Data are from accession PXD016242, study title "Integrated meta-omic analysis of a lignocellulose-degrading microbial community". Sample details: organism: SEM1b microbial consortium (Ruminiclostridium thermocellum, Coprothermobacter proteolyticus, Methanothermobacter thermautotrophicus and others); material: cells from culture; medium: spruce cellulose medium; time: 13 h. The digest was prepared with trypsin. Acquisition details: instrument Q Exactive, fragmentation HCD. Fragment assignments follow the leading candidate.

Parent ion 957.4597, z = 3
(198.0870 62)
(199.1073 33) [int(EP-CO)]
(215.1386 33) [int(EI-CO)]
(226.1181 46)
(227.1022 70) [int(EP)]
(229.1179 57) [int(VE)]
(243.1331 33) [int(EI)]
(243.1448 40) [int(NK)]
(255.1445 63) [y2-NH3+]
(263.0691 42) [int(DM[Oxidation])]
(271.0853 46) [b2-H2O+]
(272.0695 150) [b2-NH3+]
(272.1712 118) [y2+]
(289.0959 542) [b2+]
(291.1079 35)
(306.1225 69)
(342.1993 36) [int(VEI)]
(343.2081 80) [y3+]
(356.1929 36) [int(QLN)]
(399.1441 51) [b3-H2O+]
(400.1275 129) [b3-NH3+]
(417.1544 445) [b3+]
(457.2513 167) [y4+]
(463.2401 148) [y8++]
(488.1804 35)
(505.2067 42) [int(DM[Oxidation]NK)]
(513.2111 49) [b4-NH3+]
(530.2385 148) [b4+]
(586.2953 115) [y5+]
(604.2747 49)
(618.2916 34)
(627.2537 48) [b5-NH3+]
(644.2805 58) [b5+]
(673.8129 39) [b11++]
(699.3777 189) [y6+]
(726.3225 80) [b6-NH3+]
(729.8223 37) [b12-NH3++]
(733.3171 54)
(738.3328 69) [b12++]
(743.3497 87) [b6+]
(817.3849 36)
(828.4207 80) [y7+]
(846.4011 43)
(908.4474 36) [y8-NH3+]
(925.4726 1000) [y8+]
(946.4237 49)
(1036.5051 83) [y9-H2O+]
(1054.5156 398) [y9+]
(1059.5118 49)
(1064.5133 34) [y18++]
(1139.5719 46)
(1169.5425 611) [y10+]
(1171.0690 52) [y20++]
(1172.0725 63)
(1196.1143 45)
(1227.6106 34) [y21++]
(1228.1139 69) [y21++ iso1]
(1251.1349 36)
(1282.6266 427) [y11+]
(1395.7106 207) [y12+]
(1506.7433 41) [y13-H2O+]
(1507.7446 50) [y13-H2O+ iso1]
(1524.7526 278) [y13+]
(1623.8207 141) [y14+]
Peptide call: C[Carbamidomethyl]QQLNVDM[Oxidation]NKVEIIDEPELENAPR (confidence 99%)
Mods: carbamidomethylation on C1 and oxidation on M8 | Theoretical neutral mass: 2869.3586 Da | Precursor error: -0.5 ppm | Protein match: Phosphate butyryltransferase (ptb2, B5YA15) | Residues: 57-80 | Taxon: Coprothermobacter proteolyticus | Order taken from the database: C1-Q2, D7-K10, P23-R24